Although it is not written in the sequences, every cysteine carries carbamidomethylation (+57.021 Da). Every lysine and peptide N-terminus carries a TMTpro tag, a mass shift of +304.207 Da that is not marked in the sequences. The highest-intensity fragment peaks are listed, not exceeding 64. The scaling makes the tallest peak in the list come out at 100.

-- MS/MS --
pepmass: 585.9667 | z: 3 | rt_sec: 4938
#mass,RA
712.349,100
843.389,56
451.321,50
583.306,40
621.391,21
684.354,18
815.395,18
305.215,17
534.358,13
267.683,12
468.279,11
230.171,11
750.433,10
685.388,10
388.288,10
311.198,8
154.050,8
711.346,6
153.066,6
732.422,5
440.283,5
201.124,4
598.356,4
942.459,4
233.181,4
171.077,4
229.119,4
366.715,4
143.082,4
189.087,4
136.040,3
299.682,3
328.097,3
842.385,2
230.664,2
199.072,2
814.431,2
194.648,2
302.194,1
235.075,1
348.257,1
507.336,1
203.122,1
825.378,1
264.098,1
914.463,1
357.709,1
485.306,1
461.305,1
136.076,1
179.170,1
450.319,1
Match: YDEMVESM(ox)K (prob. 0.99)
Molecular formula: C63[13C]14H124N12[15N]4O25S2
Matched intensity: 80%
Residues whose order the peaks leave open: none
Labelled peaks: 136.076: imm(Y), 201.124: int(VE-28), 229.119: int(VE), 235.075: int(SM(ox)), 267.683: y2-64(2+), 299.682: y2(2+), 305.215: cleaved tag, 440.283: a1, 451.321: y1, 468.279: b1, 534.358: y2-64, 583.306: b2, 598.356: y2, 621.391: y3-64, 684.354: a3, 685.388: y3, 712.349: b3, 750.433: y4-64, 814.431: y4, 815.395: a4, 825.378: b4-18, 843.389: b4, 914.463: a5, 942.459: b5

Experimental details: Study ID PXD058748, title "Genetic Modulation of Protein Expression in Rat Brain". This one is from Rattus norvegicus. Sample conditions: material: whole brain. The proteins underwent trypsin digestion. Recorded with HCD fragmentation (instrument: Orbitrap Fusion).